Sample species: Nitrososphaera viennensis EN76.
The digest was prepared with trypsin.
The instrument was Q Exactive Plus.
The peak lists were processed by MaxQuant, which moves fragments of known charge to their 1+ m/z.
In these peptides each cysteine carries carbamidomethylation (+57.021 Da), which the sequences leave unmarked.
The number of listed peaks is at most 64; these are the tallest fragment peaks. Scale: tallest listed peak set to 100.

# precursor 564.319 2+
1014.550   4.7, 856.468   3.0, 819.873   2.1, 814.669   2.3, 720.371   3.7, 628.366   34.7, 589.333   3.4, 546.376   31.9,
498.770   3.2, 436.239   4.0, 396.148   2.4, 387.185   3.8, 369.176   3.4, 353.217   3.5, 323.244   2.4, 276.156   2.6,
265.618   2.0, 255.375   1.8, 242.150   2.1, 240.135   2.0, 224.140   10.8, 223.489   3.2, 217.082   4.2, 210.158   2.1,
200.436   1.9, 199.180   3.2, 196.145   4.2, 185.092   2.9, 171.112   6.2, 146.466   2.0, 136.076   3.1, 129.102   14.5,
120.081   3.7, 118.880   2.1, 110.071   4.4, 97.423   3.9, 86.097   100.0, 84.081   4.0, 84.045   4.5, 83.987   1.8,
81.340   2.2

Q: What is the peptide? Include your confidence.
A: LGTDLPAALEK
Certainty: firm

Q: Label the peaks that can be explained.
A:
276.156	y2 +EK
628.366	y6
856.468	y8 +DL
1014.550	y10 +GT
171.112	b2 +LG
387.185	b4 +TD
129.102	y1-H2O
498.770	y10-H2O²⁺
369.176	b4-H2O
217.082	int(TD)
240.135	int(PAA)
353.217	int(LPAA)
84.045	imm. E-H2O
84.081	imm. K-NH3
86.097	imm. L/I

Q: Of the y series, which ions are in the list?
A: y2, y6, y8 and y10.